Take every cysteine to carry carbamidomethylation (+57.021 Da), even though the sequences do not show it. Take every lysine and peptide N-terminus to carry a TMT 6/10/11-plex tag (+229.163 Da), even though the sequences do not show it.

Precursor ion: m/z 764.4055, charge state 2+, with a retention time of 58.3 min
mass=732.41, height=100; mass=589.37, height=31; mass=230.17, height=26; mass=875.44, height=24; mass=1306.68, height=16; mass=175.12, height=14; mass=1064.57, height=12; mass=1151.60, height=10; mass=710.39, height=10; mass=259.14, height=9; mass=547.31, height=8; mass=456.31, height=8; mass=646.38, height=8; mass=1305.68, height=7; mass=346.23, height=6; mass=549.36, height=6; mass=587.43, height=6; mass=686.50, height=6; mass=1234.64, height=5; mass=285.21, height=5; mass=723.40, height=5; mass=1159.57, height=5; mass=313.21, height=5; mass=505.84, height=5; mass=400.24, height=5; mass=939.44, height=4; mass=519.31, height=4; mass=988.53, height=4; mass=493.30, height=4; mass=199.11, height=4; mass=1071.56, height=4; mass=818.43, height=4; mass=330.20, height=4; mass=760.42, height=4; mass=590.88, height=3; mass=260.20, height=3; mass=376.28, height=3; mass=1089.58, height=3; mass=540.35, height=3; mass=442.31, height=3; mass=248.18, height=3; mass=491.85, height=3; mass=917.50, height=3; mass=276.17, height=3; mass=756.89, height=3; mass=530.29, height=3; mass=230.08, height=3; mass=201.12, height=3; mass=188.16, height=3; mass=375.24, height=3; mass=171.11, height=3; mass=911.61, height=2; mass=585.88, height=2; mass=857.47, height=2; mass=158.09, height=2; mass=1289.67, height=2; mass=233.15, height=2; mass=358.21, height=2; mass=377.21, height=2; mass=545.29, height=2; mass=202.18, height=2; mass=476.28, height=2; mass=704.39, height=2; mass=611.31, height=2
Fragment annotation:
m/z 732.41: precursor-CH4SO²⁺
m/z 589.37: y5
m/z 230.17: whole tag
m/z 875.44: b6-CH4SO
m/z 175.12: y1
m/z 1064.57: y9
m/z 1151.60: y10
m/z 259.14: y2-NH3
m/z 547.31: b3-CH4SO
m/z 646.38: b4-CH4SO
m/z 1234.64: b9-H2O
m/z 400.24: b2-CH4SO
m/z 939.44: b6
m/z 988.53: b7-CH4SO
m/z 818.43: y7
m/z 760.42: b5-CH4SO
m/z 1089.58: b8-CH4SO
m/z 917.50: y8
m/z 276.17: y2
m/z 375.24: y3
m/z 158.09: y1-NH3
m/z 358.21: y3-NH3
m/z 377.21: b1
m/z 476.28: y4
m/z 704.39: y6
m/z 611.31: b3
Best hit: M(+15.99)SFVNDLTVTR
Est. probability: 0.99
Chemical formula: C63[13C]4H111N16[15N]O21S
Precursor error: -0.1 ppm
Cleavages seen: 10 of 10
Source protein: Adipocyte plasma membrane-associated protein (Apmap, Q9D7N9)
Residues: 196-206
Taxon: Mus musculus

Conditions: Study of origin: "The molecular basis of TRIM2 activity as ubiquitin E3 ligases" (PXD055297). Species in the dataset: Homo sapiens and Mus musculus. Conditions of this sample: method: TMT isobaric labelling, high pH reversed-phase fractionation, nanoLC-MS/MS DDA; fraction: fraction 3. Protein digestion was performed with trypsin. Note that fragmentation was by HCD.